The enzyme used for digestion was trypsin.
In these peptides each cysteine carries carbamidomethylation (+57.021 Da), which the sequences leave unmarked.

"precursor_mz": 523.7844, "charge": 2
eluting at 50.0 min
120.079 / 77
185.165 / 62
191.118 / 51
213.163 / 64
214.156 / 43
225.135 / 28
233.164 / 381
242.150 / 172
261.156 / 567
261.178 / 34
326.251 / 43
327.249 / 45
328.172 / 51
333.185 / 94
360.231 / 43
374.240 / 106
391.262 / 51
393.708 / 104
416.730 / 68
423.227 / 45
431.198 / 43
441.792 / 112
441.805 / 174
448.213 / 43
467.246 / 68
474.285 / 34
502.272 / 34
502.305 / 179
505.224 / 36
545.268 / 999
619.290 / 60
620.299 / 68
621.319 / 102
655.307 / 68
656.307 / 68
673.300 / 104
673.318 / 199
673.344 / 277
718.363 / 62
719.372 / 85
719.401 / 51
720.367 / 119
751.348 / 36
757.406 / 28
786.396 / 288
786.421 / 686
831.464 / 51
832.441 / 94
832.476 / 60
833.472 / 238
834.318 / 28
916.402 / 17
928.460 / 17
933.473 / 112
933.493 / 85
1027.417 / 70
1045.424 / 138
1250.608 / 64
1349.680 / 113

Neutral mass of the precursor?
1045.554 Da, obtained as 2 × (m/z − 1.00728).

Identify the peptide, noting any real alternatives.
IFIQPDGTR, probability 99%

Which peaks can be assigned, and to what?
y3 333.185 | y4 448.213 | y5 545.268 | y6 673.318 | y7 786.421 | y7^2 393.708 | y8 933.473 | y8^2 467.246 | b2 261.156 | b3 374.240 | b4 502.305 | y6-18 655.307 | y6-17 656.307 | a2 233.164 | internal IQ-28 214.156 | internal IQ 242.150 | F immonium 120.079

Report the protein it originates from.
Chloride channel protein (D915_003841, A0A4E0RF04), residues 671 to 679.

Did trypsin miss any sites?
No site was missed.

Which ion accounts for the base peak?
m/z 545.268 corresponds to y5, i.e. the last 5 residues (PDGTR), charge 1+.

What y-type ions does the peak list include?
y3, y4, y5, y6, y7 and y8.